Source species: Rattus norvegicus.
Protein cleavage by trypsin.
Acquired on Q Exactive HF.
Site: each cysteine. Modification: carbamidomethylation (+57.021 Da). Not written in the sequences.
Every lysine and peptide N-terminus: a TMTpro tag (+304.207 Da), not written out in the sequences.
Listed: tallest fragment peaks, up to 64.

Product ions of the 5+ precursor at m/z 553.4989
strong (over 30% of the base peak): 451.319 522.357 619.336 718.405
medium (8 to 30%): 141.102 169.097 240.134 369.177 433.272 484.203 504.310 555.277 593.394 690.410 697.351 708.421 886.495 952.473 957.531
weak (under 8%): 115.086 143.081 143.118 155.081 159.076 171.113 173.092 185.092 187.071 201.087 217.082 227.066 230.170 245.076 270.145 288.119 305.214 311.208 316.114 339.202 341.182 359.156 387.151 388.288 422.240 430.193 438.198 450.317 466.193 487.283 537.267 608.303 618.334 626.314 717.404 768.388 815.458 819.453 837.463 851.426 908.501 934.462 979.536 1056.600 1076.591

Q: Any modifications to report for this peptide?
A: No reportable modification.

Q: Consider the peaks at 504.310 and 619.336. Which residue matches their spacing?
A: Gap 115.026: aspartate (D), residue mass 115.027.

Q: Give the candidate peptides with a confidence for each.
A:
1. QADVPAAVTDAAATTPAAEDAAK | 99%

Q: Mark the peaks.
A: 115.09 = int. AA-CO; 141.10 = int. PA-CO; 143.08 = int. AA; 143.12 = int. AV-CO; 155.08 = int. AT-H2O; 159.08 = int. AD-CO; 169.10 = int. PA; 171.11 = int. AV; 173.09 = int. AT; 187.07 = int. AD; 201.09 = int. AE; 217.08 = int. TD; 227.07 = int. ED-H2O; 240.13 = int. PAA; 245.08 = int. ED; 270.15 = int. TPA; 288.12 = int. TDA; 305.21 = cleaved tag; 316.11 = int. AED; 339.20 = int. VPAA; 341.18 = int. TPAA; 359.16 = int. TDAA; 369.18 = int. PAAE; 387.15 = int. AAED; 433.27 = b1; 451.32 = y1; 484.20 = int. PAAED; 487.28 = b2-NH3; 504.31 = b2; 522.36 = y2; 555.28 = int. PAAVTD; 593.39 = y3; 619.34 = b3; 690.41 = y4-H2O; 708.42 = y4; 718.41 = b4; 815.46 = b5; 819.45 = y5-H2O; 837.46 = y5; 886.50 = b6; 908.50 = y6; 957.53 = b7; 979.54 = y7; 1056.60 = b8; 1076.59 = y8

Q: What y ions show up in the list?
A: y1, y2, y3, y4, y5, y6, y7 and y8.